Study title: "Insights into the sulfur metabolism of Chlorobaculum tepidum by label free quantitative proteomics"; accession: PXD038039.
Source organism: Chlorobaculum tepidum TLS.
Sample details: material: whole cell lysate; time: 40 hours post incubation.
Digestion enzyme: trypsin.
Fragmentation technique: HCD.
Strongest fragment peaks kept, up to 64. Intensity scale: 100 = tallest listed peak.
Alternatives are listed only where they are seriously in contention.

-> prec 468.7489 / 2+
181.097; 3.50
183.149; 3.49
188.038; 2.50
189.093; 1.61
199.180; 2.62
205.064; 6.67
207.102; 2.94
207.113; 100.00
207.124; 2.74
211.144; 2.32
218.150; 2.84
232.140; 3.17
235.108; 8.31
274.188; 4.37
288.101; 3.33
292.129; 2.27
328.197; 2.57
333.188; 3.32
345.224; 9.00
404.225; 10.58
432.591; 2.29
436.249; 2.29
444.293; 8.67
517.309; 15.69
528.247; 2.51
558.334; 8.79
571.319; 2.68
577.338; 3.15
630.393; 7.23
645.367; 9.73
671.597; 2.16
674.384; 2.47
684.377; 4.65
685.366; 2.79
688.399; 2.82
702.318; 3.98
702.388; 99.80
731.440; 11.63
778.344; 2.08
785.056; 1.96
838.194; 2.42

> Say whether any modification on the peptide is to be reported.
Nope.

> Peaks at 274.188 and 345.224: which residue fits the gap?
The gap comes to 71.036. The residue that fits is alanine (A), residue mass 71.037.

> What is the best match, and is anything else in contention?
SFGSNVAVR [almost certain, 99%]

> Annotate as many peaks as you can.
274.188 y2 +VR
345.224 y3 +A
444.293 y4 +V
558.334 y5 +N
645.367 y6 +S
702.388 y7 +G
235.108 b2 +SF
292.129 b3 +G
328.197 y3-NH3
684.377 y7-H2O
685.366 y7-NH3
207.113 a2

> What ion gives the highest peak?
That peak, m/z 207.113, is a2: the first 2 residues (SF), charge 1+, minus CO.

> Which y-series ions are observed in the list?
y2, y3, y4, y5, y6 and y7.